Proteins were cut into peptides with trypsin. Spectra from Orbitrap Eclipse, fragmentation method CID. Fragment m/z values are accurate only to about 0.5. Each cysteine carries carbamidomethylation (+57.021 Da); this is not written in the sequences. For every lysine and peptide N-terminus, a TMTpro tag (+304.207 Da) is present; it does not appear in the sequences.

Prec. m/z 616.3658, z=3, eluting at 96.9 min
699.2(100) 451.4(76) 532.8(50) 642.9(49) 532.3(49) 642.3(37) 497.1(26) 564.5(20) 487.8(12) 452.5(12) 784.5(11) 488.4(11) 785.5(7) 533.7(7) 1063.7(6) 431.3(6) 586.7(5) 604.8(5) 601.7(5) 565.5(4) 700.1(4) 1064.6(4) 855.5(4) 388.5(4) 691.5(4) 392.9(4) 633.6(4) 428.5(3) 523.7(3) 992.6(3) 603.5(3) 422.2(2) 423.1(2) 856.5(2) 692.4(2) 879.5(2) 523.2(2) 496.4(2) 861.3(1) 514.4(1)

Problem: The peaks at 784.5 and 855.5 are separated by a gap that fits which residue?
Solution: The match is alanine (A): gap 71.0, residue mass 71.0.

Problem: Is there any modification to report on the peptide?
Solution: Negative.

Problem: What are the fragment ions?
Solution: 392.9 y4(2+); 451.4 y1; 452.5 y1 M+1; 487.8 b7-H2O(2+); 497.1 b7(2+); 532.3 b8(2+); 564.5 y2; 565.5 y2 M+1; 603.5 y3-H2O; 633.6 b10-H2O(2+); 642.3 b10(2+); 691.5 b4; 692.4 b4 M+1; 699.2 b11(2+); 784.5 y4; 785.5 y4 M+1; 855.5 y5; 856.5 y5 M+1; 879.5 b6; 992.6 b7; 1063.7 b8; 1064.6 b8 M+1

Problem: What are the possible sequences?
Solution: GSLESTLAYGLK
Probability: 0.99

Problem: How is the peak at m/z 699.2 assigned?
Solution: The m/z 699.2 peak is b11(2+), meaning the first 11 residues (GSLESTLAYGL), charge 2+.